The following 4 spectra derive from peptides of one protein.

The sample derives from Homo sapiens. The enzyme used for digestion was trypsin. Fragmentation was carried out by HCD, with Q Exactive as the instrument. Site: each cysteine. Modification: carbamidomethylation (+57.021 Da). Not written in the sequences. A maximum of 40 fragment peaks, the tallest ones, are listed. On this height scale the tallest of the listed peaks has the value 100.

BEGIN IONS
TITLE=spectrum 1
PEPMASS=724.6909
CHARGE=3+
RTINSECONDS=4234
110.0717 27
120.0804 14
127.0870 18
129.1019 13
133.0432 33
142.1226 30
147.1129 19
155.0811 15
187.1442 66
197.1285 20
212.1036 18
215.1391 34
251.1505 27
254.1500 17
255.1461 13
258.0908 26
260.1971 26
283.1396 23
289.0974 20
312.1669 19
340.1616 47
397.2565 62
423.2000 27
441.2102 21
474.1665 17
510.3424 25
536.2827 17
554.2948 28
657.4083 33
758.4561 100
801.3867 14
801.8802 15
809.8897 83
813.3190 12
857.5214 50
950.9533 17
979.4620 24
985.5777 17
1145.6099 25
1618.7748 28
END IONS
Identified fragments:
147.1129: y1
260.1971: y2
397.2565: y3
510.3424: y4
657.4083: y5
758.4561: y6
857.5214: y7
985.5777: y8
1145.6099: y9
1618.7748: y13
809.8897: y13(2+)
950.9533: y17(2+)
979.4620: y18(2+)
215.1391: b2
554.2948: b7
129.1019: y1-H2O
197.1285: b2-H2O
254.1500: b3-H2O
536.2827: b7-H2O
187.1442: a2
127.0870: internal GP-CO
155.0811: internal GP
212.1036: internal GPG
251.1505: internal IH
258.0908: internal PC
283.1396: internal PGGA
289.0974: internal CQ
474.1665: internal PCSE
110.0717: Imm-H
120.0804: Imm-F
133.0432: Imm-C(cam)
Putative peptide: ITGPGGAPCSECQVTFIHLK
Conf.: 0.99

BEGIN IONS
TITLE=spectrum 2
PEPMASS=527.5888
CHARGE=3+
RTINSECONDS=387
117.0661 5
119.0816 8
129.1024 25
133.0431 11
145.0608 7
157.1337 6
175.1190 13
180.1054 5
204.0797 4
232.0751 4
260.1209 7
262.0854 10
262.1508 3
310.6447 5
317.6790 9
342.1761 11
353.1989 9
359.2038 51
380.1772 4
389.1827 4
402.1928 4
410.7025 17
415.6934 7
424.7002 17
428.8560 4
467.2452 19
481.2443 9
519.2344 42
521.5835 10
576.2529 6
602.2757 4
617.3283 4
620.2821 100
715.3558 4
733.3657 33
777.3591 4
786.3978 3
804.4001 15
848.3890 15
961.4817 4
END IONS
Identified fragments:
175.1190: y1
262.1508: y2
359.2038: y3
180.1054: y3(2+)
519.2344: y4
260.1209: y4(2+)
620.2821: y5
310.6447: y5(2+)
733.3657: y6
804.4001: y7
145.0608: b2
617.3283: b6
777.3591: b7
389.1827: b7(2+)
848.3890: b8
424.7002: b8(2+)
961.4817: b9
481.2443: b9(2+)
342.1761: y3-NH3
602.2757: y5-H2O
715.3558: y6-H2O
786.3978: y7-H2O
380.1772: b7-H2O(2+)
415.6934: b8-H2O(2+)
117.0661: a2
521.5835: parent-H2O(3+)
204.0797: internal CA-CO
232.0751: internal CA
262.0854: internal TC
133.0431: Imm-C(cam)
Putative peptide: SGKKDTCALTCPSR
Conf.: 0.99

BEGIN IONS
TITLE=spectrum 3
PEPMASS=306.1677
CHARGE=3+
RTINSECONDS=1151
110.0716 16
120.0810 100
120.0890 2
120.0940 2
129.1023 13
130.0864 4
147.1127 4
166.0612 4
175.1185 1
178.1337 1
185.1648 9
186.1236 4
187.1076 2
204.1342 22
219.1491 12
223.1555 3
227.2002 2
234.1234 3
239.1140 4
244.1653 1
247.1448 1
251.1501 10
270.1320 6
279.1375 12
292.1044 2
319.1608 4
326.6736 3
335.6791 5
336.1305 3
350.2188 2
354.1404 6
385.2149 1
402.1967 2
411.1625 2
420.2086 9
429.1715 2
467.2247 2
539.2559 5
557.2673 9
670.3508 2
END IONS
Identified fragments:
147.1127: y1
204.1342: y2
319.1608: y3
420.2086: y4
557.2673: y5
279.1375: y5(2+)
670.3508: y6
335.6791: y6(2+)
385.2149: y7(2+)
247.1448: b2
129.1023: y1-H2O
130.0864: y1-NH3
186.1236: y2-H2O
187.1076: y2-NH3
402.1967: y4-H2O
539.2559: y5-H2O
270.1320: y5-H2O(2+)
326.6736: y6-H2O(2+)
219.1491: a2
223.1555: internal LH-CO
239.1140: internal HT
251.1501: internal LH
336.1305: internal HTD-H2O
350.2188: internal VLH
354.1404: internal HTD
411.1625: internal HTDG
467.2247: internal LHTD
110.0716: Imm-H
120.0810: Imm-F
Putative peptide: FVLHTDGK
Conf.: 0.99

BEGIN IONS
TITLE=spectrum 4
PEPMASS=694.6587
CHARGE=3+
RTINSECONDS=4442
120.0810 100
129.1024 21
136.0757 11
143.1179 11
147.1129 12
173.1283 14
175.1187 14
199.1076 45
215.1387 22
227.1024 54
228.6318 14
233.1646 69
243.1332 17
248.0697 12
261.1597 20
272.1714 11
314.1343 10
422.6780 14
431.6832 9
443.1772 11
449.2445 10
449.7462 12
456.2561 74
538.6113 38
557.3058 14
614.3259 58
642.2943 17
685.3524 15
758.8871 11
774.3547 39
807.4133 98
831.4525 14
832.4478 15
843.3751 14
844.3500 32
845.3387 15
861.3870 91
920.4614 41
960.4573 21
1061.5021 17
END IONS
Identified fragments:
175.1187: y1
272.1714: y2
456.2561: y4
228.6318: y4(2+)
557.3058: y5
614.3259: y6
774.3547: y7
861.3870: y8
960.4573: y9
1061.5021: y10
261.1597: b2
843.3751: y8-H2O
233.1646: a2
199.1076: internal TP
227.1024: internal PE
248.0697: internal SC
314.1343: internal PES
443.1772: internal PESE
120.0810: Imm-F
Putative peptide: FLPESENGFTVSCGTPSPR
Conf.: 0.99

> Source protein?
Signal peptide, CUB and EGF-like domain-containing protein 3 (SCUBE3, Q8IX30).

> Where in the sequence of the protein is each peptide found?
FVLHTDGK (227-234), SGKKDTCALTCPSR (419-432), FLPESENGFTVSCGTPSPR (435-453), ITGPGGAPCSECQVTFIHLK (508-527).

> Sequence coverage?
61 of 993 residues; coverage 6%.